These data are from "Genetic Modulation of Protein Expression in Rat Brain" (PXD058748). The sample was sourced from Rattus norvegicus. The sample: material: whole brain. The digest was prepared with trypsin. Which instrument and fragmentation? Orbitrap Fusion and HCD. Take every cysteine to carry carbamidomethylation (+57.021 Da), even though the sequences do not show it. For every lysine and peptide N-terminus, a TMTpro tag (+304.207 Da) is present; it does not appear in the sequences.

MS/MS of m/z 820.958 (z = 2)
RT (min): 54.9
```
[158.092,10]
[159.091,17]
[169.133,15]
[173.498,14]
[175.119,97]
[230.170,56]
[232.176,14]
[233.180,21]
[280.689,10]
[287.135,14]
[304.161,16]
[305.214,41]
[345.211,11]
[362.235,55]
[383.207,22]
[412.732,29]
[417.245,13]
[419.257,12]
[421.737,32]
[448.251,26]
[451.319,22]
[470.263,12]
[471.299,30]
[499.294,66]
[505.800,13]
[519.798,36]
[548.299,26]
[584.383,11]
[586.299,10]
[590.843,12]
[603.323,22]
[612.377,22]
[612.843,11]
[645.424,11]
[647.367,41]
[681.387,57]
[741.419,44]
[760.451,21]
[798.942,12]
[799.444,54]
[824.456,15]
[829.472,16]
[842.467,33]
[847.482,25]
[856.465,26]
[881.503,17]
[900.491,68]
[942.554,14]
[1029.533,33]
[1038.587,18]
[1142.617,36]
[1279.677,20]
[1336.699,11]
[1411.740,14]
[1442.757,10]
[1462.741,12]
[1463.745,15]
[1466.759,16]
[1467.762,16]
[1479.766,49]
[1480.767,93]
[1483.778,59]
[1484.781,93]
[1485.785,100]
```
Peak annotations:
  175.119 y1
  304.161 y2
  417.245 y3
  603.323 y4
  799.444 y6
  900.491 y7
  1029.533 y8
  1142.617 y9
  1279.677 y10
  362.235 b1
  499.294 b2
  612.377 b3
  741.419 b4
  842.467 b5
  421.737 b5(2+)
  470.263 b6(2+)
  1038.587 b7
  519.798 b7(2+)
  612.843 b8(2+)
  158.092 y1-17
  287.135 y2-17
  586.299 y4-17
  824.456 b5-18
  412.732 b5-18(2+)
  471.299 a2
  584.383 a3
  383.207 PVW internal
  159.091 immonium W
  305.214 cleaved tag
Candidate: GHLETPVWIER
P(correct): 99%
Modified residues: only the fixed ones; Monoisotopic mass: 1639.9007 Da; Share of listed intensity explained: 47%; Backbone bonds with an ion: 10 of 10; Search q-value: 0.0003; Precursor neutral mass: 1639.901 Da; Stretches of unproven order: none